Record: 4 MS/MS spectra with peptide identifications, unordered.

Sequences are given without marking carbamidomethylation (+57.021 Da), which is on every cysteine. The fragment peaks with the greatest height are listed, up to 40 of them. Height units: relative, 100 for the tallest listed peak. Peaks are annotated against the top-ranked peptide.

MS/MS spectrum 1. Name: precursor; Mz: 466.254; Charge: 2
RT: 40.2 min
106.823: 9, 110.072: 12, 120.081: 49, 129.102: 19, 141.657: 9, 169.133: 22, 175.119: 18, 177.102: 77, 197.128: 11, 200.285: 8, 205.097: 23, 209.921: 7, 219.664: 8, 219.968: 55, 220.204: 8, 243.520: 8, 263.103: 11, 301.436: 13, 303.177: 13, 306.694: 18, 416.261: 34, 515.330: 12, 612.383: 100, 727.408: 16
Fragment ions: 175.119 is y1 | 303.177 is y3 | 416.261 is y4 | 515.330 is y5 | 612.383 is y6 | 306.694 is y6^2+ | 727.408 is y7 | 205.097 is b2 | 177.102 is a2 | 169.133 is int. PV-CO | 197.128 is int. PV | 263.103 is int. FD | 120.081 is imm(F)
Candidate: GFDPVLGAR
Confidence: 99%
Matched intensity: 72%; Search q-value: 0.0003; Observed mass: 930.493 Da; Residues the ladder does not order: G1-F2, G7-A8

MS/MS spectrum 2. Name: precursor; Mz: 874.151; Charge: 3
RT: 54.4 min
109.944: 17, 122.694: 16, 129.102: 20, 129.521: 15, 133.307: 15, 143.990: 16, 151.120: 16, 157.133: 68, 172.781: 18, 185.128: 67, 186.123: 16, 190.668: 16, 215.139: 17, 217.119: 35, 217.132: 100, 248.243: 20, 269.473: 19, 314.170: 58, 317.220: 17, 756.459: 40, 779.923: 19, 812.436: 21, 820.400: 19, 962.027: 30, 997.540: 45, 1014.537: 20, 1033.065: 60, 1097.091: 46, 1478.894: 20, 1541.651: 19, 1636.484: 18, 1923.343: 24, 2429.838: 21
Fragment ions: 317.220 is y3 | 756.459 is y7 | 1014.537 is y9 | 812.436 is y14^2+ | 962.027 is y17^2+ | 997.540 is y18^2+ | 1033.065 is y19^2+ | 1097.091 is y20^2+ | 185.128 is b2 | 314.170 is b3 | 129.102 is y1-H2O | 157.133 is a2
Candidate: ALELQAASVLERQPVEEPLQTGIK at M+1
Confidence: 90%
Matched intensity: 51%; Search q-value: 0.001; Observed mass: 2619.431 Da (M+1 peak); Residues the ladder does not order: A1-L2, S8-L10, E11-V15, P18-T21, G22-K24

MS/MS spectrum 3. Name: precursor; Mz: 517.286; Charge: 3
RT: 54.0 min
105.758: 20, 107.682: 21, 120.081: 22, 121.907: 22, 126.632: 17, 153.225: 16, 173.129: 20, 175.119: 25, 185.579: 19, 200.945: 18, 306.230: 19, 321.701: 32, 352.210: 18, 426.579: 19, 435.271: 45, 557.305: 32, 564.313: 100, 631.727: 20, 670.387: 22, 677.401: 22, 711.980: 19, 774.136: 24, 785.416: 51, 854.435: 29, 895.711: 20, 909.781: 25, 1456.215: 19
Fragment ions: 175.119 is y1 | 435.271 is y3 | 564.313 is y4 | 677.401 is y5 | 557.305 is b5 | 670.387 is b6 | 785.416 is b7 | 854.435 is b8-H2O | 120.081 is imm(F)
Candidate: ALRESIDSLEFLR at M+1
Confidence: 99%
Matched intensity: 49%; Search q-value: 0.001; Observed mass: 1548.836 Da (M+1 peak); Residues the ladder does not order: A1-S5, F11-L12

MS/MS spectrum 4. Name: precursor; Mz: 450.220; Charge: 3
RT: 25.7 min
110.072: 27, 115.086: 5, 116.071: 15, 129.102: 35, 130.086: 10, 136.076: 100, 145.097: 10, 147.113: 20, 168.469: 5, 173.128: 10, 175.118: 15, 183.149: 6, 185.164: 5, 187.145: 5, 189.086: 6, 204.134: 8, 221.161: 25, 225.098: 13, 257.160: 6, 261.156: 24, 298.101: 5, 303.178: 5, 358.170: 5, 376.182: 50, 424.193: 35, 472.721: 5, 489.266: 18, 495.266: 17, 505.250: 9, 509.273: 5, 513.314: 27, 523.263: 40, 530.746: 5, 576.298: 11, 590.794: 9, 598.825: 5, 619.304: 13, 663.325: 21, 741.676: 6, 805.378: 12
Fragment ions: 147.113 is y1 | 204.134 is y2 | 261.156 is y3 | 376.182 is y4 | 489.266 is y5 | 576.298 is y6 | 663.325 is y7 | 225.098 is b2 | 424.193 is b5 | 523.263 is b6 | 129.102 is y1-H2O | 130.086 is y1-NH3 | 358.170 is y4-H2O | 505.250 is b6-H2O | 495.266 is a6 | 110.072 is imm(H) | 136.076 is imm(Y)
Candidate: HSAAGVYSSIN[Deamidated]GGK
Confidence: 99%
Matched intensity: 68%; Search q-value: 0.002; Observed mass: 1347.638 Da; Residues the ladder does not order: H1-S2, A3-G5

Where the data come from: Proteins were subjected to digestion with trypsin. Spectra were acquired by HCD fragmentation; the instrument was Q Exactive.